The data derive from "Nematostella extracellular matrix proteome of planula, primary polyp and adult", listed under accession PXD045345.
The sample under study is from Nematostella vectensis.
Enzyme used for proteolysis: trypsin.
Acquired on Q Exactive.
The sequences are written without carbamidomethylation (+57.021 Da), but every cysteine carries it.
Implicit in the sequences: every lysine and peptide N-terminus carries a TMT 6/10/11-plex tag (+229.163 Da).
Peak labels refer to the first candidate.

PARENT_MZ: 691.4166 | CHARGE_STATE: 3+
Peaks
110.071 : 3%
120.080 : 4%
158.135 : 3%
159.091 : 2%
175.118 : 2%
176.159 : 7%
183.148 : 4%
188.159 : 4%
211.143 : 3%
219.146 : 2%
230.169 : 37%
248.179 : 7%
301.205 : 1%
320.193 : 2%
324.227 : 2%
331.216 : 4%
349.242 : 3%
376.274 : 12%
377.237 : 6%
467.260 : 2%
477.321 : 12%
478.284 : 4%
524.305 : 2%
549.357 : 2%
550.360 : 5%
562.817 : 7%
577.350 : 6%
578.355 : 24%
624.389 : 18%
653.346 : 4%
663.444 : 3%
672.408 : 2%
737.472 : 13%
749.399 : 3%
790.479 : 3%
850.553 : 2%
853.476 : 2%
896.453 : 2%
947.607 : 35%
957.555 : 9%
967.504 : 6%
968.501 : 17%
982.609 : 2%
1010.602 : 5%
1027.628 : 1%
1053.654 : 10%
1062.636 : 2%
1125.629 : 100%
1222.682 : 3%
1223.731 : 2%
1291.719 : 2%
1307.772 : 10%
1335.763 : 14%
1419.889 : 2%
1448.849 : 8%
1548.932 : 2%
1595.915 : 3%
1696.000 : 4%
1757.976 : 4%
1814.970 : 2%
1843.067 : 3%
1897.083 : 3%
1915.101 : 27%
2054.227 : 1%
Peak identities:
* 120.08 = imm. F
* 183.15 = int PL-CO
* 211.14 = int PL
* 230.17 = cleaved tag
* 324.23 = int PLL
* 349.24 = a(1)
* 376.27 = y(1)
* 377.24 = b(1)
* 477.32 = y(2)
* 524.31 = b(2)
* 624.39 = y(3)
* 653.35 = b(3)
* 737.47 = y(4)
* 749.40 = int FEKD
* 850.55 = y(5)
* 947.61 = y(6)
* 982.61 = a(4)
* 1010.60 = b(4)
* 1062.64 = y(7)
* 1125.63 = b(5)
* 1222.68 = b(6)
* 1307.77 = a(7)
* 1335.76 = b(7)
* 1419.89 = y(8)
* 1448.85 = b(8)
* 1548.93 = y(9)
* 1595.92 = b(9)
* 1696.00 = y(10)
Ranked matches: {"FFEKDPLLFTK": "firm"}
Modifications: only the fixed ones | Formula: C93[13C]12H161N16[15N]3O23 | Calculated mass: 2071.2326 Da | Precursor mass error: -2.2 ppm | Intensity explained: 63% | Taxon: Nematostella vectensis | Observed mass: 2071.228 Da | Order not fixed by the main ion series: none